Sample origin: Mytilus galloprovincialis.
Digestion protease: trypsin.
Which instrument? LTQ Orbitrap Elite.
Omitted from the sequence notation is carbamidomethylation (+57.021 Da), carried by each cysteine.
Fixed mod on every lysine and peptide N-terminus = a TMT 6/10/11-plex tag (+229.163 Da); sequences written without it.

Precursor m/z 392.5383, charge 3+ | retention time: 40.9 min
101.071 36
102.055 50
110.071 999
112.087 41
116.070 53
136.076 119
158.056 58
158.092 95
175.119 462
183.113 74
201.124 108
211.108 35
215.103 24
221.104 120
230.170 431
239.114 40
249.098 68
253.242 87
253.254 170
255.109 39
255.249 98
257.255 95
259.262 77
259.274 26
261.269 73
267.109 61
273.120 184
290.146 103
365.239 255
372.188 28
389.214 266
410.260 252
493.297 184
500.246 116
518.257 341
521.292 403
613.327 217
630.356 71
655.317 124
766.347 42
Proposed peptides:
#1 YQHEVDR | high, 99%
Formula: C48[13C]4H79N14[15N]O16
Mass error: -0.3 ppm
Matched intensity: 74%
Cleavages seen: 5 of 6
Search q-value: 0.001
Protein match: Kinesin-like protein (MGAL_10B045046, A0A8B6GL53)
Residues: 906-912
Taxon: Mytilus galloprovincialis
Precursor neutral mass: 1174.593 Da
Ion assignments: y(1) at 175.12, y(2) at 290.15, y(3) at 389.21, y(4) at 518.26, y(5) at 655.32, b(2) at 521.29, y(1)-17 at 158.09, y(2)-17 at 273.12, y(3)-17 at 372.19, y(4)-18 at 500.25, y(6)-17 at 766.35, a(1) at 365.24, a(2) at 493.30, a(3) at 630.36, VD internal at 215.10, HE-28 internal at 239.11, HE-18 internal at 249.10, HE internal at 267.11, Imm-Q at 101.07, Imm-E at 102.06, Imm-H at 110.07, Imm-R-17 at 112.09, Imm-Y at 136.08, intact tag at 230.17